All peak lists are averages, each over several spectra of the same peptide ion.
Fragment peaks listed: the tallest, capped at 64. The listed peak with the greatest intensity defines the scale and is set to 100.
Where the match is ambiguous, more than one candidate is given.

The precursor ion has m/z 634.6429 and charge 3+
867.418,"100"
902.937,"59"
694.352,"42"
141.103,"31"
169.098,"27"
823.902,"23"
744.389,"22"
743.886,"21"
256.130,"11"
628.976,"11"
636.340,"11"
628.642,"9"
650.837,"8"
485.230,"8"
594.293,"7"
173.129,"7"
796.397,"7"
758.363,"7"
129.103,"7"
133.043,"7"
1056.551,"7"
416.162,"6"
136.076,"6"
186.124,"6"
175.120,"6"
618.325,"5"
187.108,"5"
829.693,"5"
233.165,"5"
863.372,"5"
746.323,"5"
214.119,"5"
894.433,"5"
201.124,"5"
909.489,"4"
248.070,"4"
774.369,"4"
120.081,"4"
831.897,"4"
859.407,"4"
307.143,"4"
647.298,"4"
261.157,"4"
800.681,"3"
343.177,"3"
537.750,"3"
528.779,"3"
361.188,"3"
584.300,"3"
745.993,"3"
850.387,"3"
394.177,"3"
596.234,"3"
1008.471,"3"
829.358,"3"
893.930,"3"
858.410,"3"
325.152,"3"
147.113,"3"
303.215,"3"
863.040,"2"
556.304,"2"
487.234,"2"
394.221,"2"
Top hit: PASC(cam)VSLLC(cam)RPAC(cam)SRPA (99%)
Mods: carbamidomethylation on C4, carbamidomethylation on C9 and carbamidomethylation on C13; Matched intensity: 73%; Bonds covered: 10 of 16; Residues whose order the peaks leave open: C9-R10, P11-R15, P16-A17
Annotated peaks: 187.108 -> y2+; 758.363 -> y7+; 537.750 -> y9++; 594.293 -> y10++; 650.837 -> y11++; 694.352 -> y12++; 743.886 -> y13++; 823.902 -> y14++; 867.418 -> y15++; 902.937 -> y16++; 169.098 -> b2+; 256.130 -> b3+; 416.162 -> b4+; 858.410 -> b15++; 893.930 -> y16-H2O++; 141.103 -> a2+; 628.642 -> prec-H2O+++; 173.129 -> int(SL-CO); 201.124 -> int(SL); 248.070 -> int(SC(cam)); 485.230 -> int(C(cam)RPA); 133.043 -> immonium C(cam); 628.976 -> prec-H2O+++ isotope; 744.389 -> y13++ isotope; 894.433 -> y16-H2O++ isotope

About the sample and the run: Material from Homo sapiens was analysed. Fragmentation mode: HCD.